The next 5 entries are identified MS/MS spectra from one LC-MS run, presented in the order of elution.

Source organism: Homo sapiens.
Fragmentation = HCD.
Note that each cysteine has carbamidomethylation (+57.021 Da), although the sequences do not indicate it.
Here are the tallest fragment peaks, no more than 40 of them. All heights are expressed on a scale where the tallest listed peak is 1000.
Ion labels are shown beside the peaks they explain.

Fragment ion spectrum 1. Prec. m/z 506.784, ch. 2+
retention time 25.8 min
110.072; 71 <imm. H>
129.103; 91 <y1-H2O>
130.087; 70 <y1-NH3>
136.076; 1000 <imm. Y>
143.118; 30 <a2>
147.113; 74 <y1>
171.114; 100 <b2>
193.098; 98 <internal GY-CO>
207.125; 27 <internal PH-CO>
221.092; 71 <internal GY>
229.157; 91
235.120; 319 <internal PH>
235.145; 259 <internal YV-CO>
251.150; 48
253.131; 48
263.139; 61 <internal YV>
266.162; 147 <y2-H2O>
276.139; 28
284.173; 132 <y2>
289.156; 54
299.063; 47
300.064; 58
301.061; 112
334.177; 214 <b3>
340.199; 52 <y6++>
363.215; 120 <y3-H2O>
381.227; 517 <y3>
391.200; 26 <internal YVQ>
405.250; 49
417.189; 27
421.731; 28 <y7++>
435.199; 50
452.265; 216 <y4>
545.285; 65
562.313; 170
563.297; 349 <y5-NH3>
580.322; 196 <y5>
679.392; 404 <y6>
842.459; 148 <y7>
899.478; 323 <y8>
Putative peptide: LGYVQAPHK (99%)
Theoretical neutral mass: 1011.5502 Da
Intensity explained: 86%
Backbone bonds with an ion: 8 of 8

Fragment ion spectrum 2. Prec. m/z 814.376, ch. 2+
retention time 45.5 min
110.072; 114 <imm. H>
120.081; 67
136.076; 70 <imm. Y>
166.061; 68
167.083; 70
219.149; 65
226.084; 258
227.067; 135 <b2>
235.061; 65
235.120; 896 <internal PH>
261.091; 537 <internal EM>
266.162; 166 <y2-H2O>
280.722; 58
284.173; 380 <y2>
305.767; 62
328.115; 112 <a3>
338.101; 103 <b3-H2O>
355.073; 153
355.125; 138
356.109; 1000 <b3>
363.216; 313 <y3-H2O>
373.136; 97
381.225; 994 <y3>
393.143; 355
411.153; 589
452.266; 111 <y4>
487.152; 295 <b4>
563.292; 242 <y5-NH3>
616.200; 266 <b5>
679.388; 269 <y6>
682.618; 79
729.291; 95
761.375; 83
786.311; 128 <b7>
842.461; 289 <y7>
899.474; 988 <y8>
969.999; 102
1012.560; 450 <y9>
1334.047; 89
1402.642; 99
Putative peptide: (pyro)-QDEMELGYVQAPHK (99%)
Theoretical neutral mass: 1626.7348 Da
Intensity explained: 75%
Backbone bonds with an ion: 10 of 13

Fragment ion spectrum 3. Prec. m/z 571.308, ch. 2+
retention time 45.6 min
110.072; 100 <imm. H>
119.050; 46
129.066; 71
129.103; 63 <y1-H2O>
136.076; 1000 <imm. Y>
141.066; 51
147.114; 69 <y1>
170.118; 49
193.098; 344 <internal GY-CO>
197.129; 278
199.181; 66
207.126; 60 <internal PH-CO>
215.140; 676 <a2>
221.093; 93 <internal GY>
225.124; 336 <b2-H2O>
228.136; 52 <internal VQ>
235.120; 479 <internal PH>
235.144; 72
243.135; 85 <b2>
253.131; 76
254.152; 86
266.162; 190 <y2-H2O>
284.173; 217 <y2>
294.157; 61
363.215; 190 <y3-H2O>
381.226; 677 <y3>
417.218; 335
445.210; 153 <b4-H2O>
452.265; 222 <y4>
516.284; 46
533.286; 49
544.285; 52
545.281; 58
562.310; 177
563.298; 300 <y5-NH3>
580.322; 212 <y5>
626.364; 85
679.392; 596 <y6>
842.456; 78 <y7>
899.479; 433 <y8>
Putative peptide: ELGYVQAPHK (90%)
Theoretical neutral mass: 1140.5928 Da
Intensity explained: 80%
Backbone bonds with an ion: 8 of 9

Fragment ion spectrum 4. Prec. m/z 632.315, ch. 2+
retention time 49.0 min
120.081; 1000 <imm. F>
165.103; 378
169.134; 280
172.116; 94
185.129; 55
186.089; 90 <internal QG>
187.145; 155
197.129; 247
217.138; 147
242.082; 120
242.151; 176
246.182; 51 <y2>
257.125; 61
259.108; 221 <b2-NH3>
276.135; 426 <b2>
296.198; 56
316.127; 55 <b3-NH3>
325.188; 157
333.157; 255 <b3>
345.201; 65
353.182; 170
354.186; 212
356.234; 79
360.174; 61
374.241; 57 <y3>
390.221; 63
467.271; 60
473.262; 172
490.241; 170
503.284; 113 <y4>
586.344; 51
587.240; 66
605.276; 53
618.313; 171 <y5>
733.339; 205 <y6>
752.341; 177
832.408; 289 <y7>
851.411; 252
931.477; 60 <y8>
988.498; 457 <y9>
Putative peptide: FQGVVDDEQVK (99%)
Theoretical neutral mass: 1262.6143 Da
Intensity explained: 49%
Backbone bonds with an ion: 8 of 10

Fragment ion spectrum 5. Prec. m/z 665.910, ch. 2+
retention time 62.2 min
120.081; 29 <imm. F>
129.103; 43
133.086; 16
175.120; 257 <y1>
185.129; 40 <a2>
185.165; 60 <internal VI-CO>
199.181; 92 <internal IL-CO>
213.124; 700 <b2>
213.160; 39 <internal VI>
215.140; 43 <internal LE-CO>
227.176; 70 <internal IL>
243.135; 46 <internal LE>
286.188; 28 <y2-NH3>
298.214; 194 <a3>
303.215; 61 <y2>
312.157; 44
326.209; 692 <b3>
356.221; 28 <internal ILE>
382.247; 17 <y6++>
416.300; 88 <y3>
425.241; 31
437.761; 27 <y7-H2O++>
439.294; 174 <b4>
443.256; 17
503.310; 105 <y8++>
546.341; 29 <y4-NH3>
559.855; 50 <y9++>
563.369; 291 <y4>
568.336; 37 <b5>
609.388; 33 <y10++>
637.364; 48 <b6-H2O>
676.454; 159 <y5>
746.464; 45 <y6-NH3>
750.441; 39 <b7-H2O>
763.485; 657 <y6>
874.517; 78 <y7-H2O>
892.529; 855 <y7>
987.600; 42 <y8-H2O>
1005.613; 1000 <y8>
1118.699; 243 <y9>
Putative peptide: (ac)-AVILESIFLKR (99%)
Theoretical neutral mass: 1329.8020 Da
Intensity explained: 98%
Backbone bonds with an ion: 10 of 10